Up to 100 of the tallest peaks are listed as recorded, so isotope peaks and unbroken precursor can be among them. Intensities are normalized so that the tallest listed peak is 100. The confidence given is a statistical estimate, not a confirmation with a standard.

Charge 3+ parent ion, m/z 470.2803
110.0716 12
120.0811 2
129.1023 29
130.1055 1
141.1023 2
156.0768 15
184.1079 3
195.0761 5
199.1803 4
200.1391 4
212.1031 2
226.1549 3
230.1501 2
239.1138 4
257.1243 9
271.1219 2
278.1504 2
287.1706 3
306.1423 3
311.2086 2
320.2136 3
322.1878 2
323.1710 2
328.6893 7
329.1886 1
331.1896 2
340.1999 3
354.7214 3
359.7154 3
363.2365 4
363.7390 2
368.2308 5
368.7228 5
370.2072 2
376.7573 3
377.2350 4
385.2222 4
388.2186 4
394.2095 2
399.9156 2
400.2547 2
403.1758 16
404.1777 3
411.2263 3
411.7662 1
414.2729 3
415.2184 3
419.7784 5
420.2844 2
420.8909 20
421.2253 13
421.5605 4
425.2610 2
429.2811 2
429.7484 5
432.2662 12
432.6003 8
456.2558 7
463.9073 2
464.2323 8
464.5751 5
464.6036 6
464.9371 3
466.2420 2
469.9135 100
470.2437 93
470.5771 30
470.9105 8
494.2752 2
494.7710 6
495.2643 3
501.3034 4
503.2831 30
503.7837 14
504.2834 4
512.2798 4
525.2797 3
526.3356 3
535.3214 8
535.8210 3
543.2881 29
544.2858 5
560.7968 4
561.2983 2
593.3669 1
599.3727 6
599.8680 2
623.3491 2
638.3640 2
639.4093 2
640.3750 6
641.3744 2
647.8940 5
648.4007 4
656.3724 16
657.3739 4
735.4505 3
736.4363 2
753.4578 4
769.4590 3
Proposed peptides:
* NPKATKIISAKTH 0.99
Calculated mass: 1407.8198 Da; Intensity explained: 35%; Protein match: Dihydropyrimidinase-related protein 4 (DPYSL4, O14531); Organism: Homo sapiens; Observed mass: 1407.819 Da
Assigned peaks: 156.0768 -> y1; 257.1243 -> y2; 385.2222 -> y3; 456.2558 -> y4; 543.2881 -> y5; 656.3724 -> y6; 328.6893 -> y6 2+; 769.4590 -> y7; 535.3214 -> y10 2+; 599.3727 -> y11 2+; 399.9156 -> y11 3+; 647.8940 -> y12 2+; 432.2662 -> y12 3+; 212.1031 -> b2; 340.1999 -> b3; 512.2798 -> b5; 640.3750 -> b6; 753.4578 -> b7; 377.2350 -> b7 2+; 239.1138 -> y2-H2O; 525.2797 -> y5-H2O; 638.3640 -> y6-H2O; 195.0761 -> b2-NH3; 322.1878 -> b3-H2O; 323.1710 -> b3-NH3; 394.2095 -> b4-NH3; 494.2752 -> b5-H2O; 623.3491 -> b6-NH3; 735.4505 -> b7-H2O; 736.4363 -> b7-NH3; 368.2308 -> b7-H2O 2+; 368.7228 -> b7-NH3 2+; 425.2610 -> b8-NH3 2+; 184.1079 -> a2; 464.6036 -> precursor-NH3 3+; 200.1391 -> internal KA; 226.1549 -> internal PK; 230.1501 -> internal TK; 287.1706 -> internal SAK; 388.2186 -> internal SAKT; 400.2547 -> internal ISAK; 414.2729 -> internal ATKI; 429.2811 -> internal KATK; 526.3356 -> internal PKATK; 110.0716 -> H immonium; 329.1886 -> y6 2+ isotope; 432.6003 -> y12 3+ isotope; 464.9371 -> precursor-NH3 3+ isotope; 535.8210 -> y10 2+ isotope; 641.3744 -> b6 isotope; 648.4007 -> y12 2+ isotope; 657.3739 -> y6 isotope

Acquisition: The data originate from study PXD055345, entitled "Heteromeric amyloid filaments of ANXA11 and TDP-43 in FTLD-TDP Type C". Sampled organism(s): Homo sapiens. Experimental condition: material: prefrontal cortex, sarkosyl-insoluble filament extract; clinical group: FTLD-TDP type C; extract: sarkosyl-insoluble, chymotrypsin digest; fraction: 4. The protease here was chymotrypsin. Note that the data were acquired on Q Exactive Plus with HCD fragmentation.